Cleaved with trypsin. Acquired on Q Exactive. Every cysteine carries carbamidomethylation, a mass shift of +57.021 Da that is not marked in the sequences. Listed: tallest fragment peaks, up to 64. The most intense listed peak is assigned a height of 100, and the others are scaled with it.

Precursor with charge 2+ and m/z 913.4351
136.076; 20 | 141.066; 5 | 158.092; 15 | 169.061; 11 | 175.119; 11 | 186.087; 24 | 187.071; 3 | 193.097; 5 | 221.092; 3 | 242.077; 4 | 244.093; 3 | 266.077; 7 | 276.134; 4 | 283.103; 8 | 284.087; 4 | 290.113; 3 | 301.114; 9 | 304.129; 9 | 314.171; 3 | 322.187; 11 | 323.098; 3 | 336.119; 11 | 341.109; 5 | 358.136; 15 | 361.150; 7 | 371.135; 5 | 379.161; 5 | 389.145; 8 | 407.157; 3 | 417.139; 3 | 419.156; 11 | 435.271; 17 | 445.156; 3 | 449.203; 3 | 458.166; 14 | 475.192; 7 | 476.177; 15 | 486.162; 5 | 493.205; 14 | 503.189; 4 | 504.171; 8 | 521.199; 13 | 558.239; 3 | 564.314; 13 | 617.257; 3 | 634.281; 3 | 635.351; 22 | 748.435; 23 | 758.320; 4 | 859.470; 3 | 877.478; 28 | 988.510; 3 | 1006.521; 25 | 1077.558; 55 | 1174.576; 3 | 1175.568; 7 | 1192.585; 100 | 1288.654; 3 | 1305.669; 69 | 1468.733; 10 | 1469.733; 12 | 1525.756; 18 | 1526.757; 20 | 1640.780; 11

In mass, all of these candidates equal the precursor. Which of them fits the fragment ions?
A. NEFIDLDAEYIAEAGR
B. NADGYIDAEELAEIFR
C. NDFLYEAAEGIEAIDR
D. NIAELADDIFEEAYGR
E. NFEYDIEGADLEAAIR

The answer is B, NADGYIDAEELAEIFR. Tally of matched b and y ions: 2 for A, 19 for B, 1 for C, 1 for D and 1 for E.

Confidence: very strong, 99%
Interpreted peaks: 136.076 = Y immonium, 158.092 = a2, 169.061 = b2-NH3, 175.119 = y1, 186.087 = b2, 187.071 = int AD, 193.097 = int GY-CO, 221.092 = int GY, 244.093 = int ADG, 283.103 = b3-H2O, 284.087 = b3-NH3, 301.114 = b3, 314.171 = int ELA, 322.187 = y2, 336.119 = int DGY, 341.109 = b4-NH3, 358.136 = b4, 407.157 = int ADGY, 435.271 = y3, 445.156 = int DAEE, 449.203 = int DGYI, 493.205 = a5, 503.189 = b5-H2O, 504.171 = b5-NH3, 521.199 = b5, 564.314 = y4, 617.257 = b6-NH3, 634.281 = b6, 635.351 = y5, 748.435 = y6, 859.470 = y7-H2O, 877.478 = y7, 988.510 = y8-H2O, 1006.521 = y8, 1077.558 = y9, 1174.576 = y10-H2O, 1175.568 = y10-NH3, 1192.585 = y10, 1305.669 = y11, 1468.733 = y12, 1469.733 = y12 M+1, 1525.756 = y13, 1526.757 = y13 M+1, 1640.780 = y14